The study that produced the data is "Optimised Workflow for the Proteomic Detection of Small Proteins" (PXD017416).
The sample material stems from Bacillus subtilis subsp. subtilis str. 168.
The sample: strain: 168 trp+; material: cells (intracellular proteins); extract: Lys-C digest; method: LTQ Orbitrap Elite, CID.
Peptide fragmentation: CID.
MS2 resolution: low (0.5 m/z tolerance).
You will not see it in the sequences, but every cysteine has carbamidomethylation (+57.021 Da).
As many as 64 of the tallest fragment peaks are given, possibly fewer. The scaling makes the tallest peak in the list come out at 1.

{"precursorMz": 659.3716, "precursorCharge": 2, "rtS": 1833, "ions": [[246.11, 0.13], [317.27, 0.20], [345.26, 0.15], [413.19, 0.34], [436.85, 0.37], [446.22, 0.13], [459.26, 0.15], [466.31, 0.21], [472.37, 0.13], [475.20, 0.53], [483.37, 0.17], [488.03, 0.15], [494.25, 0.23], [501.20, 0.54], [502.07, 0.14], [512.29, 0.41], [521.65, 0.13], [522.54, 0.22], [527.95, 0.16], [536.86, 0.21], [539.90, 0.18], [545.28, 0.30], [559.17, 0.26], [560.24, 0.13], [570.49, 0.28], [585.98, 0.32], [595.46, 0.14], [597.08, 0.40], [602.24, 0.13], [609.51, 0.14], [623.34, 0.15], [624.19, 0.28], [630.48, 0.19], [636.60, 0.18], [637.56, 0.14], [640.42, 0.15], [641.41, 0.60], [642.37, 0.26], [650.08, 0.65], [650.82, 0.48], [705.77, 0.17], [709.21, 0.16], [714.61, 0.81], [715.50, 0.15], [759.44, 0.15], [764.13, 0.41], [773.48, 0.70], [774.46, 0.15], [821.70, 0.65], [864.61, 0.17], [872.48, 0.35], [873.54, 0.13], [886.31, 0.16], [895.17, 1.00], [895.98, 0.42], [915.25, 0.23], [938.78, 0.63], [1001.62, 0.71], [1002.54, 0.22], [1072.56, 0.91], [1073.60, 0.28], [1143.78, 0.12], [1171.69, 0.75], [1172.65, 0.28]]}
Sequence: RDTVSTIVEAVK (near certain, 99%)
Theoretical neutral mass: 1316.7300 Da
Precursor mass error: -1.0 ppm
Matched intensity: 36%
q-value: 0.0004
Protein: Cell shape-determining protein MreB (mreB, Q01465)
Residues: 254-265
Taxon: Bacillus subtilis
Observed mass: 1316.729 Da
Peak assignments: 246.11 is y_2, 317.27 is y_3, 345.26 is a_3, 436.85 is b_8²⁺, 446.22 is y_4, 472.37 is b_4, 545.28 is y_5, 559.17 is b_5, 640.42 is y_6-H2O, 650.08 is precursor-H2O²⁺, 759.44 is y_7, 773.48 is b_7, 774.46 is b_7 isotope, 872.48 is b_8, 873.54 is b_8 isotope, 1001.62 is b_9, 1002.54 is b_9 isotope, 1072.56 is b_10, 1073.60 is b_10 isotope, 1171.69 is b_11, 1172.65 is b_11 isotope